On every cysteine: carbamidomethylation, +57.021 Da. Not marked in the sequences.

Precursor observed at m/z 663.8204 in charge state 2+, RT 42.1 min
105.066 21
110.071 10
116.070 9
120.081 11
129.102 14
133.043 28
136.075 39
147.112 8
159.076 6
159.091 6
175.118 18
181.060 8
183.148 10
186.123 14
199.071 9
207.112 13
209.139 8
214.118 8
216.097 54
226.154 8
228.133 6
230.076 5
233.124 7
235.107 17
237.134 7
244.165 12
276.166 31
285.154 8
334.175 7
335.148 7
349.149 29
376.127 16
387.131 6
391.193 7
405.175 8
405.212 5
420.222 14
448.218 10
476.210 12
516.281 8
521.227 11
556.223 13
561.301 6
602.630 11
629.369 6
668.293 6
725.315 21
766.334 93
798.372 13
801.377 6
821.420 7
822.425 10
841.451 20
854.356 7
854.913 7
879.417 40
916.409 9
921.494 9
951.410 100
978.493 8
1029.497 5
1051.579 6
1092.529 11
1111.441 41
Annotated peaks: immonium Y at 136.075 | y(1) at 175.118 | a(2) at 207.112 | b(2) at 235.107 | y(2) at 276.166 | int(ANV) at 285.154 | y(5)++ at 335.148 | b(3) at 349.149 | y(3) at 391.193 | a(4) at 420.222 | b(4) at 448.218 | b(5) at 561.301 | y(6) at 766.334 | b(7) at 821.420 | y(7) at 879.417 | y(8) at 978.493 | y(9) at 1092.529
Peptide call: YANVLPYDDTR
Confidence: 99%
PTMs: none
Chemical formula: C59H87N15O20
Monoisotopic mass: 1325.6252 Da
Matched intensity: 36%
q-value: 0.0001
Source protein: Receptor-type tyrosine-protein phosphatase delta-like (LOC116287937, A0A6P8H289)
Residues: 765-775

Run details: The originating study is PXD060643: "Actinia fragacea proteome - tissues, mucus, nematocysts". Sample source (organism): Actinia fragacea. The sample: material: nematocysts; extract: SDT buffer protein extract, trypsin digest. The protein sample was treated with trypsin for digestion. The instrument used was Q Exactive HF.